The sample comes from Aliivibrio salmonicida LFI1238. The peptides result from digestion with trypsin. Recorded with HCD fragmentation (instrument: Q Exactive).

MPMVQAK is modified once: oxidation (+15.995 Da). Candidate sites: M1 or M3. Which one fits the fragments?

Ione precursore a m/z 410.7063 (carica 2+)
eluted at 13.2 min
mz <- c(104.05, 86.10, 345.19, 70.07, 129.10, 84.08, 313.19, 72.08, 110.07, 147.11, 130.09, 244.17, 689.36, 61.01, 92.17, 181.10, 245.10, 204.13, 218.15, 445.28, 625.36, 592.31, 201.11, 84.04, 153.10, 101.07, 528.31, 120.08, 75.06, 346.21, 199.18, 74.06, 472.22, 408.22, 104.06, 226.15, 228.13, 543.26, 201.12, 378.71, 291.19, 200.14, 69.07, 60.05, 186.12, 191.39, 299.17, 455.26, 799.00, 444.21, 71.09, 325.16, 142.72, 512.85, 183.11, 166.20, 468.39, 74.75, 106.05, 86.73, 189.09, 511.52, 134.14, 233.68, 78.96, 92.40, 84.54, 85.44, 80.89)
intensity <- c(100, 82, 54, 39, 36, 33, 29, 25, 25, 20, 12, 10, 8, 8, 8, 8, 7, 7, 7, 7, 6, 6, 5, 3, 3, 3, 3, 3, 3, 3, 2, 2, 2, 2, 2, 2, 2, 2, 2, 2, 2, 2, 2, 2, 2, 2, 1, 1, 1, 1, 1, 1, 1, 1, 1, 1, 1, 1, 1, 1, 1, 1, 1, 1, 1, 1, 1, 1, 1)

Localized to M3: MPM[+15.9949]VQAK. Fits M3, not M1: y6²⁺ at 345.19, y5 at 592.31 and y6 at 689.36.

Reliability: 0.99
Peaks accounted for: [(147.11, "y1"), (218.15, "y2"), (346.21, "y3"), (445.28, "y4"), (592.31, "y5"), (689.36, "y6"), (345.19, "y6²⁺"), (129.10, "y1-H2O"), (130.09, "y1-NH3"), (200.14, "y2-H2O"), (201.12, "y2-NH3"), (528.31, "y5-CH4SO"), (625.36, "y6-CH4SO"), (313.19, "y6-CH4SO²⁺"), (201.11, "a2"), (378.71, "precursor-CH4SO²⁺"), (228.13, "VQ internal"), (245.10, "PM[+15.9949] internal"), (299.17, "VQA internal"), (472.22, "PM[+15.9949]VQ internal"), (543.26, "PM[+15.9949]VQA internal"), (70.07, "P immonium"), (72.08, "V immonium"), (84.04, "Q-NH3 immonium"), (84.08, "K-NH3 immonium"), (101.07, "Q immonium"), (104.05, "M immonium")]